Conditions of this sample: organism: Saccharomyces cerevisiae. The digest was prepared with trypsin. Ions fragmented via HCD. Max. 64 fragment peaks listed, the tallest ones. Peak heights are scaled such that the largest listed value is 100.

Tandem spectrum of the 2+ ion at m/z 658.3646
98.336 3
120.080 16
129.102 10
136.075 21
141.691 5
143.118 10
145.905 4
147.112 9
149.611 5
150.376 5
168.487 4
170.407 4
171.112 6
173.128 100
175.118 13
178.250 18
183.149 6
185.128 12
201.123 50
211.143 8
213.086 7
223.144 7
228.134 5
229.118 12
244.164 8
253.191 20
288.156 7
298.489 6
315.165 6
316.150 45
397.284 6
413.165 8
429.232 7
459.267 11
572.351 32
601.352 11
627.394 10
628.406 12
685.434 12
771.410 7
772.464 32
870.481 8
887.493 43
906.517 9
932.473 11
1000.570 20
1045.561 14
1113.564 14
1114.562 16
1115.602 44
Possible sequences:
- SLDLDSIINAVR, probability 99%
Mods: none; Molecular formula: C56H98N16O20; Mass error: +0.2 ppm; Cleavages seen: 8 of 11
Ion assignments: a2 (173.128), b2 (201.123), b3 (316.150), y10 (1115.602), y8 (887.493), y7 (772.464), y5 (572.351), y9 (1000.570), y1 (175.118), y6 (685.434), internal LD (229.118), y4 (459.267), internal AV-28 (143.118), b4 (429.232), a3 (288.156), internal AV (171.112), internal IN (228.134)